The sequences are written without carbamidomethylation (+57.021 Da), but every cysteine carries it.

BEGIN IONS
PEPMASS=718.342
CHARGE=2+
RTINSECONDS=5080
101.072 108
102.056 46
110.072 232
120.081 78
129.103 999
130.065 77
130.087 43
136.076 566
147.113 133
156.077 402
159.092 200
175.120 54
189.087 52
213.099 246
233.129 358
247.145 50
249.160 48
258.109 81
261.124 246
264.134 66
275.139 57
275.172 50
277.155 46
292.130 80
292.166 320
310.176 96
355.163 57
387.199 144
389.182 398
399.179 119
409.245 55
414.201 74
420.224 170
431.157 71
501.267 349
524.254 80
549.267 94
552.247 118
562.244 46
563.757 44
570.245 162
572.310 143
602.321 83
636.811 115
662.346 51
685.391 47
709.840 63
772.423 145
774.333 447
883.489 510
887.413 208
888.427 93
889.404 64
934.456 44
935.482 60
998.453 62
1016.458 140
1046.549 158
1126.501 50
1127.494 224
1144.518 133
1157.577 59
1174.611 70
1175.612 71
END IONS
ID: YKQEIGFGNWGH
Confidence: secure, 99%
PTMs: none
Calculated monoisotopic mass: 1434.6680 Da
From protein: Mid1-interacting protein 1 (MID1IP1, Q9NPA3)
Position in protein: 172-183
Residues the ladder does not order: G6-F7, G8-N9
Interpreted peaks:
101.07 immonium Q
102.06 immonium E
110.07 immonium H
120.08 immonium F
136.08 immonium Y
156.08 y1
159.09 immonium W
213.10 y2
258.11 internal QE
275.14 b2-NH3
292.17 b2
399.18 y3
420.22 b3
549.27 b4
563.76 y10-H2O(2+)
570.25 y5
636.81 y11(2+)
662.35 b5
774.33 y7
887.41 y8
998.45 y9-H2O
1016.46 y9
1126.50 y10-H2O
1127.49 y10-NH3
1144.52 y10

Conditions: The sample was sourced from Homo sapiens. Sample details: strain: MCF7; material: cell line. These are HCD spectra.